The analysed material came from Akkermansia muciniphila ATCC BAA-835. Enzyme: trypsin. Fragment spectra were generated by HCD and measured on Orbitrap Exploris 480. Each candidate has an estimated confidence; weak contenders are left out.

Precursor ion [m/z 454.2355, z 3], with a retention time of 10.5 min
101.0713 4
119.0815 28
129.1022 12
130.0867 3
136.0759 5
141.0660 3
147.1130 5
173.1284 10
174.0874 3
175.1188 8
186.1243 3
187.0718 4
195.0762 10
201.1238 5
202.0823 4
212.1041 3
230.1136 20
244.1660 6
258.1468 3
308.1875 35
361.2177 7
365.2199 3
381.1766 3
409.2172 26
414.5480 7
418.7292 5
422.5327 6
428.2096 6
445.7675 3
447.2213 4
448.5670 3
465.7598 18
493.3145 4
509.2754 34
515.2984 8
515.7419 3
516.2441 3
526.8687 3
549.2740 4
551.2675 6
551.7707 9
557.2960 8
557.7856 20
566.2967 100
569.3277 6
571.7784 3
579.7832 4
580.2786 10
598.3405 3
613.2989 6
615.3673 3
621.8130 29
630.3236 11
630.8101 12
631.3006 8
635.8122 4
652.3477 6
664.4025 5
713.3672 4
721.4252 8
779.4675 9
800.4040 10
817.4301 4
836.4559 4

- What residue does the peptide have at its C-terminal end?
  Arginine, written R.

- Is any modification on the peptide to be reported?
  No reportable modification.

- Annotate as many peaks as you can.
  m/z 175.1188: y1+ +R
m/z 615.3673: y5+
m/z 308.1875: y5++
m/z 817.4301: y7+ +SD
m/z 409.2172: y7++
m/z 465.7598: y8++ +L
m/z 509.2754: y9++ +S
m/z 566.2967: y10++ +N
m/z 630.3236: y11++ +Q
m/z 230.1136: b2+ +TQ
m/z 631.3006: b6+
m/z 598.3405: y5-NH3+
m/z 713.3672: y6-NH3+
m/z 800.4040: y7-NH3+
m/z 557.2960: y10-H2O++
m/z 557.7856: y10-NH3++
m/z 621.8130: y11-NH3++
m/z 212.1041: b2-H2O+
m/z 613.2989: b6-H2O+
m/z 173.1284: internal SL-CO
m/z 174.0874: internal NS-CO
m/z 201.1238: internal SL
m/z 202.0823: internal NS
m/z 101.0713: imm. Q

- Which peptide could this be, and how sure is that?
  TQNSLSDNGRLR (confidence 99%)

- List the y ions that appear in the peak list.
  y1, y5, y7, y8, y9, y10 and y11.